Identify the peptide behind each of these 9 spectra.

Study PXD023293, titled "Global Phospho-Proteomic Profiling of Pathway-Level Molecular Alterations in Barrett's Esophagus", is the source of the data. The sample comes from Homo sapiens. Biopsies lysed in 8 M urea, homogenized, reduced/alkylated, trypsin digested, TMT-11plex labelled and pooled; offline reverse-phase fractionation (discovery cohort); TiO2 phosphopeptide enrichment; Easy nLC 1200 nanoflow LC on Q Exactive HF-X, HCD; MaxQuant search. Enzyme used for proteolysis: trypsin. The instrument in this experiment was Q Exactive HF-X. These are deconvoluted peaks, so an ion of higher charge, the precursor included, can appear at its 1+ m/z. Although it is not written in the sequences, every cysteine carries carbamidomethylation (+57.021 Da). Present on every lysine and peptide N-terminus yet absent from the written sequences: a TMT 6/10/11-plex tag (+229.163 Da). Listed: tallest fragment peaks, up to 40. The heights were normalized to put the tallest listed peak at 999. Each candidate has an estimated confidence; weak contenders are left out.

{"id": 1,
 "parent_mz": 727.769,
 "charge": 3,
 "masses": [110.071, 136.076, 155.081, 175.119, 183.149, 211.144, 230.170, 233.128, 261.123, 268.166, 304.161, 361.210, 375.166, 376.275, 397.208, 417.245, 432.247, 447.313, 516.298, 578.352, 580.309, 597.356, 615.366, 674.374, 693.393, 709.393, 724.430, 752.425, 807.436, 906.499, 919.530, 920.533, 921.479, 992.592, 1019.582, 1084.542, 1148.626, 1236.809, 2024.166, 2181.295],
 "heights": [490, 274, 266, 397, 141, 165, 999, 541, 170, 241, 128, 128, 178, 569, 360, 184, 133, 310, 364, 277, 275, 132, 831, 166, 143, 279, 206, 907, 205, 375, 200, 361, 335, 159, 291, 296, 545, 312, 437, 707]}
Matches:
1. MALEVGDYKINLK (0.90)
Elemental formula: C91[13C]12H172N19[15N]3O26S
From protein: Cadherin-1 (CDH1, P12830)
Protein's organism: Homo sapiens
Precursor neutral mass: 2180.285 Da
Residues the ladder does not order: L3-E4, V5-D7, Y8-L12
Peak annotations: imm Y at 136.076; cleaved tag at 230.170; b1 at 361.210; y1 at 376.275; b2 at 432.247; b4 at 674.374; y6 at 1236.809; prec at 2181.295

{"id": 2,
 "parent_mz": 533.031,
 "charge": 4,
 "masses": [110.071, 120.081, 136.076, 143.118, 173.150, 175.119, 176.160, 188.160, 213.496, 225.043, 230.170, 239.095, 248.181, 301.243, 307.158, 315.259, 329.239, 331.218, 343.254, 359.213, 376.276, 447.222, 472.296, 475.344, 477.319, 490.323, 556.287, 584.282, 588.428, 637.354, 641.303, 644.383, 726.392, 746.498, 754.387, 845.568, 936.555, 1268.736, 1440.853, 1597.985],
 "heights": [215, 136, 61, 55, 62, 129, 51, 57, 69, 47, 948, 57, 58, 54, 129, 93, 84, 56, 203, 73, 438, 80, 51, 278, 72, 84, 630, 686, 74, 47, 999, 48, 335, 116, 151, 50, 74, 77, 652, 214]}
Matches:
1. EILSDDKHDWEQR (0.90)
Elemental formula: C87[13C]8H147N23[15N]2O30
From protein: CLIP-associating protein 1 (CLASP1, Q7Z460)
Protein's organism: Homo sapiens
Precursor neutral mass: 2128.095 Da
Residues the ladder does not order: L3-Q12
Peak annotations: imm H at 110.071; y1 at 175.119; cleaved tag at 230.170; a1 at 331.218; b1 at 359.213; b2 at 472.296

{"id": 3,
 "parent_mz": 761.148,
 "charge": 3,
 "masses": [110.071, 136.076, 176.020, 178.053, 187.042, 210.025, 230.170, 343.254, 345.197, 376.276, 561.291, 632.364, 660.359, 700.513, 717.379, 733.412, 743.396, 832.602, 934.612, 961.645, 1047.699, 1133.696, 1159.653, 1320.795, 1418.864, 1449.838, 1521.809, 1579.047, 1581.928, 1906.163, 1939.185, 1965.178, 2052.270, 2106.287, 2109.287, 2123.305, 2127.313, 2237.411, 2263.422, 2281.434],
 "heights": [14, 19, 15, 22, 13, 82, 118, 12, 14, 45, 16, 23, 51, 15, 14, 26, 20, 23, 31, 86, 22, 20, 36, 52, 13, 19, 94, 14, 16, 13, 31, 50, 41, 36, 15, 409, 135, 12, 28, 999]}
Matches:
1. LKYALTGDEVKK (0.99)
Elemental formula: C94[13C]16H185N19[15N]4O27
Precursor neutral mass: 2280.422 Da
Residues the ladder does not order: G7-D8, V10-K11
Peak annotations: imm Y at 136.076; cleaved tag at 230.170; b1 at 343.254; y1 at 376.276; b2 at 700.513; y3 at 832.602; b4 at 934.612; y4 at 961.645; b5 at 1047.699; y6 at 1133.696; b8 at 1320.795; y9 at 1418.864; b9 at 1449.838; y10 at 1581.928; b11 at 1906.163; y11 at 1939.185; prec at 2281.434

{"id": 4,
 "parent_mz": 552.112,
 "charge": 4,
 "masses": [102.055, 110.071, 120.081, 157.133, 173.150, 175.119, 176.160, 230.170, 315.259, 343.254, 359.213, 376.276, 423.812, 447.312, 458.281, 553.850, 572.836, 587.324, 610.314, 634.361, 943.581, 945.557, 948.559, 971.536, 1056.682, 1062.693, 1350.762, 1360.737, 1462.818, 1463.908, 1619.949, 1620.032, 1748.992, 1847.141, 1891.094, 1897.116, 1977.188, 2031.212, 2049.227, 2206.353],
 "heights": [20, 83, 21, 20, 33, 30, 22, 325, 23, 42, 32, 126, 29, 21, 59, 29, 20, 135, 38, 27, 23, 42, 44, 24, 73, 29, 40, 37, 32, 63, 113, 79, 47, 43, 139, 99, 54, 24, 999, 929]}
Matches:
1. LLAHQKPPKEK (0.90)
Elemental formula: C91[13C]16H181N21[15N]4O23
From protein: ATP-dependent 6-phosphofructokinase, liver type (PFKL, P17858)
Protein's organism: Homo sapiens
Precursor neutral mass: 2204.419 Da
Residues the ladder does not order: L2-K6, P7-E10
Peak annotations: imm E at 102.055; imm H at 110.071; cleaved tag at 230.170; a1 at 315.259; b1 at 343.254; y1 at 376.276; y5 at 1056.682

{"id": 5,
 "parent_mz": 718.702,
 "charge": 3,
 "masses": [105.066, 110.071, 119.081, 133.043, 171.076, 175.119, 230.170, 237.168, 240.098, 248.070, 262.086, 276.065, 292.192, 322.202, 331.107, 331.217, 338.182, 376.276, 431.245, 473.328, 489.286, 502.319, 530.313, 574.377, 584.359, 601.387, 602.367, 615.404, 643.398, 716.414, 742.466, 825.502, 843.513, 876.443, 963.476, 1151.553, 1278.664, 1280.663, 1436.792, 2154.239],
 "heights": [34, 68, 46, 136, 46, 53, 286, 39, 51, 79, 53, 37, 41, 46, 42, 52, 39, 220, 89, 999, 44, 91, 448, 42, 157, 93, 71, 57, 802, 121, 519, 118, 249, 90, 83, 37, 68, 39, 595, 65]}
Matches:
1. GGSVLVTCSTSCDQPK (0.99)
Elemental formula: C83[13C]8H154N22[15N]2O31S2
From protein: Intercellular adhesion molecule 1 (ICAM1, P05362)
Protein's organism: Homo sapiens
Precursor neutral mass: 2153.084 Da
Residues the ladder does not order: G1-S3, S9-T10
Peak annotations: imm C(cam) at 133.043; cleaved tag at 230.170; y2^2 at 237.168; internal CS at 248.070; internal TC at 262.086; internal CD at 276.065; y1 at 376.276; b3 at 431.245; y2 at 473.328; a4 at 502.319; b4 at 530.313; y3-17 at 584.359; y3 at 601.387; a5 at 615.404; b5 at 643.398; y4 at 716.414; b6 at 742.466; b7-18 at 825.502; b7 at 843.513; y5 at 876.443; y6 at 963.476; y8 at 1151.553; b11 at 1278.664

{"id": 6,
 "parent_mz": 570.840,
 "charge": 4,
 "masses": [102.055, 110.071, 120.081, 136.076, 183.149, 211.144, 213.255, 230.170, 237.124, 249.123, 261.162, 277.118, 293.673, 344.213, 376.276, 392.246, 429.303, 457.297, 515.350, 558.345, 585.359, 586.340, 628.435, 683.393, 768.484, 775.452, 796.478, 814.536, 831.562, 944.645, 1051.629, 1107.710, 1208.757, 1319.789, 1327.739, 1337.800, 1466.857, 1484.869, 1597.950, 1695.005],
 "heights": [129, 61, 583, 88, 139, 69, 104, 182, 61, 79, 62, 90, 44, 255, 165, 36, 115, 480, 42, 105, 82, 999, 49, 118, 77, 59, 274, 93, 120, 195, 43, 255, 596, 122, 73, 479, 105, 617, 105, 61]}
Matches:
1. NLEPLFETYLSVLRK (0.99)
Elemental formula: C101[13C]8H176N22[15N]2O28
From protein: Keratin, type II cytoskeletal 4 (KRT4, P19013)
Protein's organism: Homo sapiens
Precursor neutral mass: 2279.331 Da
Residues the ladder does not order: S11-R14
Peak annotations: imm E at 102.055; imm F at 120.081; imm Y at 136.076; internal PL-28 at 183.149; internal PL at 211.144; cleaved tag at 230.170; internal FE-28 at 249.123; internal LF at 261.162; internal FE at 277.118; b1 at 344.213; y1 at 376.276; a2 at 429.303; b2 at 457.297; y2-17 at 515.350; a3 at 558.345; b3 at 586.340; y3-17 at 628.435; b4 at 683.393; a5 at 768.484; b5 at 796.478; y5-17 at 814.536; y5 at 831.562; y6 at 944.645; y7 at 1107.710; y8 at 1208.757; y9-18 at 1319.789; y9 at 1337.800; y10-18 at 1466.857; y10 at 1484.869; y11 at 1597.950; y12 at 1695.005

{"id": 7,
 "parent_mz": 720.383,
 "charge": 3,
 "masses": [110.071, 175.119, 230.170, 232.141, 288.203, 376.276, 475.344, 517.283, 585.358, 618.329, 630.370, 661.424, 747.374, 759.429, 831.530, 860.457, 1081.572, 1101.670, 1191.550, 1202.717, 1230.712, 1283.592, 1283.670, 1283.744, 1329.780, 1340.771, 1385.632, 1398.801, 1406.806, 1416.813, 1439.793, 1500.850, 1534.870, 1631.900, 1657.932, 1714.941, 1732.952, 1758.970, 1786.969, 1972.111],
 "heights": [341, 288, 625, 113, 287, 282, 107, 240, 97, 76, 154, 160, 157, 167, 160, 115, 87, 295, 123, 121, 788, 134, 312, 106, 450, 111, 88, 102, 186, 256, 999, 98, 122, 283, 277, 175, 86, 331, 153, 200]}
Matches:
1. TTGEELCNGHGLWVK (0.99)
Elemental formula: C89[13C]8H153N23[15N]2O28S
From protein: E3 ubiquitin-protein ligase HECTD3 (HECTD3, Q5T447)
Protein's organism: Homo sapiens
Precursor neutral mass: 2158.127 Da
Residues the ladder does not order: T1-E4, C7-G9
Peak annotations: imm H at 110.071; cleaved tag at 230.170; y1 at 376.276; y2 at 475.344; b4 at 618.329; y3 at 661.424; b5 at 747.374; y5 at 831.530; b6 at 860.457; b9 at 1191.550; b11 at 1385.632

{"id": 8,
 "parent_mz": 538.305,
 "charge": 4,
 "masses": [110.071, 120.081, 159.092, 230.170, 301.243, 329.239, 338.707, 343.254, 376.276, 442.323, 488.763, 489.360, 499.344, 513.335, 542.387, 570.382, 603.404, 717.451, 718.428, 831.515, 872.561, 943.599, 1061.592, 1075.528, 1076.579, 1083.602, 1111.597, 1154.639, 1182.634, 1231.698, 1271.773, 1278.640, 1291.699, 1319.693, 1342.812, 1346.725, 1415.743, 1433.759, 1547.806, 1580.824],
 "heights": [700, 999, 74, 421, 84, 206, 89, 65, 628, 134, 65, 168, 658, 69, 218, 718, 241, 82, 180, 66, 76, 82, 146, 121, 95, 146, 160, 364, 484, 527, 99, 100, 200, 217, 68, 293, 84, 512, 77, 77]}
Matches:
1. LGAVFNQVAFPLQYTPR (0.90)
Elemental formula: C99[13C]4H157N24[15N]O25
From protein: Splicing factor 3B subunit 3 (SF3B3, Q15393)
Protein's organism: Homo sapiens
Precursor neutral mass: 2149.191 Da
Residues the ladder does not order: G2-V4, N6-R17
Peak annotations: imm F at 120.081; cleaved tag at 230.170; b1 at 343.254; a4 at 542.387; b4 at 570.382; b5 at 717.451; y12-18 at 1415.743; y12 at 1433.759; y13 at 1580.824

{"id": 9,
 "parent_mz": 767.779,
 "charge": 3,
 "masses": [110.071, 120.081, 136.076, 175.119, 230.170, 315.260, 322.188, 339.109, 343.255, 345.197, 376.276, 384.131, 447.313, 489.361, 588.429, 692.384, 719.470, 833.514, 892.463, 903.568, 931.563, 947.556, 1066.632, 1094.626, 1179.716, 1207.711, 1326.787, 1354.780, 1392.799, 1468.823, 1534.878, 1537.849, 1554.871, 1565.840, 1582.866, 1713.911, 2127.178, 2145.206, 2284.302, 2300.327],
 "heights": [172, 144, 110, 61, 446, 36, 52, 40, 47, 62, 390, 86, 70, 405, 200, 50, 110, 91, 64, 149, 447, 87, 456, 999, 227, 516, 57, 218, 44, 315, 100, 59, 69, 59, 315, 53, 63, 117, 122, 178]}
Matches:
1. DKTQYIFNNMVLK (0.99)
Elemental formula: C97[13C]12H176N21[15N]3O27S
From protein: Alpha-mannosidase 2 (MAN2A1, Q16706)
Protein's organism: Homo sapiens
Precursor neutral mass: 2300.315 Da
Residues the ladder does not order: K2-Q4
Peak annotations: imm F at 120.081; imm Y at 136.076; cleaved tag at 230.170; b1 at 345.197; y1 at 376.276; y2 at 489.361; y3 at 588.429; y4 at 719.470; y5 at 833.514; a4 at 903.568; b4 at 931.563; y6 at 947.556; a5 at 1066.632; b5 at 1094.626; a6 at 1179.716; b6 at 1207.711; a7 at 1326.787; b7 at 1354.780; b8 at 1468.823; a9 at 1554.871; b9-17 at 1565.840; b9 at 1582.866; b10 at 1713.911